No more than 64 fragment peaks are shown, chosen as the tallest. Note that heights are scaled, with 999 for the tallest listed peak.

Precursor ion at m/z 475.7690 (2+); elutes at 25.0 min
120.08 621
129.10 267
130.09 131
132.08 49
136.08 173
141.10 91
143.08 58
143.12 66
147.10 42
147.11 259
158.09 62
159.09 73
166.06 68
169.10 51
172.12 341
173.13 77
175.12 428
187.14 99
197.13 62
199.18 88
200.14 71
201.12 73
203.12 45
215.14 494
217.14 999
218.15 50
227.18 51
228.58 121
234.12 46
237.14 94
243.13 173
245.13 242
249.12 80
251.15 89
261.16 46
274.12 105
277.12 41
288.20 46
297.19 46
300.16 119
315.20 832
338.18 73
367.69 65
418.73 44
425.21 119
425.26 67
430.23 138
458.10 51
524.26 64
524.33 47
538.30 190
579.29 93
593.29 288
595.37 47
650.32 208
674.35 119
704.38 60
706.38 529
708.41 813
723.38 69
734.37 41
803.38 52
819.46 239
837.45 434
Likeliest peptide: IEGLISYR - 0.99
PTMs: none; Matched intensity: 28%; Cleavages seen: 7 of 7; Measured neutral mass: 949.523 Da
Identified fragments: 175.12 y1, 338.18 y2, 425.21 y3, 538.30 y4, 708.41 y6, 837.45 y7, 243.13 b2, 300.16 b3, 158.09 y1-NH3, 215.14 a2, 136.08 Y immonium

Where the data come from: The sample material stems from Homo sapiens. Recorded for this sample: material: stress granule immunoprecipitate; genotype: FUS P525L; treatment: anti-GFP pull-down (GFP-G3BP1); stress: sodium arsenite 0.5 mM. For digestion, trypsin was used. Recorded with HCD fragmentation (instrument: Orbitrap Exploris 480).